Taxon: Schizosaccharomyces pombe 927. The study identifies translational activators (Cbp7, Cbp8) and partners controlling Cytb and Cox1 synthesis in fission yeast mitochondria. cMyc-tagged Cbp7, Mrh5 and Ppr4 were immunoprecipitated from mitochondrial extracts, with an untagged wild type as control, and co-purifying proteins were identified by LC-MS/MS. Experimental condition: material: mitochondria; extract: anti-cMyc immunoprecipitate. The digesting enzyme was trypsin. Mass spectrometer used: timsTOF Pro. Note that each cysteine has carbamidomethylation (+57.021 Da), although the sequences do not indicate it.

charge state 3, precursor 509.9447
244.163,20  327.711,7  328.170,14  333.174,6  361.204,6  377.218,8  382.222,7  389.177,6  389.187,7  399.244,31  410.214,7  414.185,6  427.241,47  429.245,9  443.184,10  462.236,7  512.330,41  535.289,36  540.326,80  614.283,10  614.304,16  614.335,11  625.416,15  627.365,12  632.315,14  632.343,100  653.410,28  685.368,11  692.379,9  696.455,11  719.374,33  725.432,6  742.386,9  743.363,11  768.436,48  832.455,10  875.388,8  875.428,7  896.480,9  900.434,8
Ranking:
1. GRNVLIDQPFGSPK	0.99
PTMs: none | Elemental formula: C68H110N20O20 | Precursor mass error: -5.4 ppm | Species: Schizosaccharomyces pombe
Ions assigned: {"244.16": "y2+", "328.17": "b3+", "399.24": "a4+", "410.21": "b4-NH3+", "427.24": "b4+", "512.33": "a5+", "535.29": "y5+", "540.33": "b5+", "614.34": "y6-H2O+", "625.42": "a6+", "632.34": "y6+", "653.41": "b6+", "742.39": "y7-H2O+", "743.36": "y7-NH3+", "768.44": "b7+", "875.43": "y8+"}